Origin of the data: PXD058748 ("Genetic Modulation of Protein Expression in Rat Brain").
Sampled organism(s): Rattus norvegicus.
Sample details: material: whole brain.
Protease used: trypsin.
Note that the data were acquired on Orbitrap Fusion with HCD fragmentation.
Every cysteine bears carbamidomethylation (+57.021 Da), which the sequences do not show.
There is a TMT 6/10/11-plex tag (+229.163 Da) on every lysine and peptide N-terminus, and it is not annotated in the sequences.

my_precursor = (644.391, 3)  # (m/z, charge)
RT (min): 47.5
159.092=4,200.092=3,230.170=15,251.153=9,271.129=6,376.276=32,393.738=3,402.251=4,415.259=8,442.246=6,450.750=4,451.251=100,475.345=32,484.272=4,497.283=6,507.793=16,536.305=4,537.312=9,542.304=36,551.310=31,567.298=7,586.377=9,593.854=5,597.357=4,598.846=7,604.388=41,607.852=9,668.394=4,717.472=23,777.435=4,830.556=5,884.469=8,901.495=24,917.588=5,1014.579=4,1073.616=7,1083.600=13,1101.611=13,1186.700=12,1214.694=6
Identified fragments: 376.276 y1 +K, 475.345 y2 +V, 604.388 y3 +E, 717.472 y4 +I, 830.556 y5 +L, 917.588 y6 +S, 251.153 b2++ +RD, 393.738 b5++ +LAT, 901.495 b6 +D, 451.251 b6++, 1014.579 b7 +L, 507.793 b7++, 1101.611 b8 +S, 551.310 b8++, 1214.694 b9 +L, 607.852 b9++, 586.377 y3-H2O, 484.272 b2-NH3, 597.357 b3-NH3, 668.394 b4-NH3, 884.469 b6-NH3, 442.246 b6-H2O++, 1083.600 b8-H2O, 542.304 b8-H2O++, 598.846 b9-H2O++, 1073.616 a8, 1186.700 a9, 230.170 cleaved tag
Top candidate: RDLATDLSLIEVK (confident)
Modifications: only the fixed ones
Calculated mass: 1930.1505 Da
Cleavages seen: 9 of 12
Taxon: Rattus norvegicus
Observed mass: 1930.151 Da
Order not shown by the fragments: R1-D2, L3-T5